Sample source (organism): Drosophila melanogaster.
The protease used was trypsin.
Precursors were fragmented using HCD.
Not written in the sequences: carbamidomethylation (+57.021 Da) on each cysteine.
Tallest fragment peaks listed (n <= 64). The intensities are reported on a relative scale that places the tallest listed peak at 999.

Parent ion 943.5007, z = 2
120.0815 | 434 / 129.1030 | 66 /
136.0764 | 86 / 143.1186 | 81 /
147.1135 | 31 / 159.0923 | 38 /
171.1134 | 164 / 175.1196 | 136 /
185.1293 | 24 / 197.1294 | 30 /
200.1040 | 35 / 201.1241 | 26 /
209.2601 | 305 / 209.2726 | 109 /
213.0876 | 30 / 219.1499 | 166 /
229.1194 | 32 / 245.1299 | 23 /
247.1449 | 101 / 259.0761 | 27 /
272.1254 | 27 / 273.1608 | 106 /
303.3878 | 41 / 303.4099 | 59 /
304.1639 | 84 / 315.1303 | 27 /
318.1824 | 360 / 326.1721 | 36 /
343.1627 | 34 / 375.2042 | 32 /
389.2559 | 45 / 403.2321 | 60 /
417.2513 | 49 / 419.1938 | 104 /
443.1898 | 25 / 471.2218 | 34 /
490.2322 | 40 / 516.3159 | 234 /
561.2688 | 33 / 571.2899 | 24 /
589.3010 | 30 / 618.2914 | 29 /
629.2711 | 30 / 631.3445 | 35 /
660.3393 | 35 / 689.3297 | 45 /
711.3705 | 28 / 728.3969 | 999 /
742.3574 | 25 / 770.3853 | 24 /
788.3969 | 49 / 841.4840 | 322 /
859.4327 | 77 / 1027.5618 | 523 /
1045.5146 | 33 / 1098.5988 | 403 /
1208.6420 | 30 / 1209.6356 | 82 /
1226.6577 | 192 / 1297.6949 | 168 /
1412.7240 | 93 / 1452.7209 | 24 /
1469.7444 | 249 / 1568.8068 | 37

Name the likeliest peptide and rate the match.
AVFVGDAQAWIPDLVER (confidence 0.99)

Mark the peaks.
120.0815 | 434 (imm F) / 129.1030 | 66 (unknown) /
136.0764 | 86 (unknown) / 143.1186 | 81 (a2) /
147.1135 | 31 (unknown) / 159.0923 | 38 (imm W) /
171.1134 | 164 (b2) / 175.1196 | 136 (y1) /
185.1293 | 24 (unknown) / 197.1294 | 30 (unknown) /
200.1040 | 35 (int AQ) / 201.1241 | 26 (int DL-CO) /
209.2601 | 305 (unknown) / 209.2726 | 109 (unknown) /
213.0876 | 30 (int PD) / 219.1499 | 166 (int VF-CO) /
229.1194 | 32 (int DL) / 245.1299 | 23 (unknown) /
247.1449 | 101 (int VF) / 259.0761 | 27 (unknown) /
272.1254 | 27 (int VGD) / 273.1608 | 106 (unknown) /
303.3878 | 41 (unknown) / 303.4099 | 59 (unknown) /
304.1639 | 84 (y2) / 315.1303 | 27 (int DAQ) /
318.1824 | 360 (b3) / 326.1721 | 36 (int IPD) /
343.1627 | 34 (int VGDA) / 375.2042 | 32 (unknown) /
389.2559 | 45 (a4) / 403.2321 | 60 (y3) /
417.2513 | 49 (b4) / 419.1938 | 104 (int FVGD) /
443.1898 | 25 (unknown) / 471.2218 | 34 (unknown) /
490.2322 | 40 (unknown) / 516.3159 | 234 (y4) /
561.2688 | 33 (unknown) / 571.2899 | 24 (b6-H2O) /
589.3010 | 30 (b6) / 618.2914 | 29 (unknown) /
629.2711 | 30 (unknown) / 631.3445 | 35 (y5) /
660.3393 | 35 (b7) / 689.3297 | 45 (unknown) /
711.3705 | 28 (y6-NH3) / 728.3969 | 999 (y6) /
742.3574 | 25 (unknown) / 770.3853 | 24 (b8-H2O) /
788.3969 | 49 (b8) / 841.4840 | 322 (y7) /
859.4327 | 77 (b9) / 1027.5618 | 523 (y8) /
1045.5146 | 33 (b10) / 1098.5988 | 403 (y9) /
1208.6420 | 30 (y10-H2O) / 1209.6356 | 82 (y10-NH3) /
1226.6577 | 192 (y10) / 1297.6949 | 168 (y11) /
1412.7240 | 93 (y12) / 1452.7209 | 24 (y13-NH3) /
1469.7444 | 249 (y13) / 1568.8068 | 37 (y14)

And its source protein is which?
Probable methylmalonate-semialdehyde/malonate-semialdehyde dehydrogenase [acylating], mitochondrial (CG17896, Q7KW39), residues 309 to 325; number of other genes with the same peptide: 2.

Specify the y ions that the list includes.
y1, y2, y3, y4, y5, y6, y7, y8, y9, y10, y11, y12, y13 and y14.

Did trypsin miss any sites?
No, none.

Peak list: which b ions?
b2, b3, b4, b6, b7, b8, b9 and b10.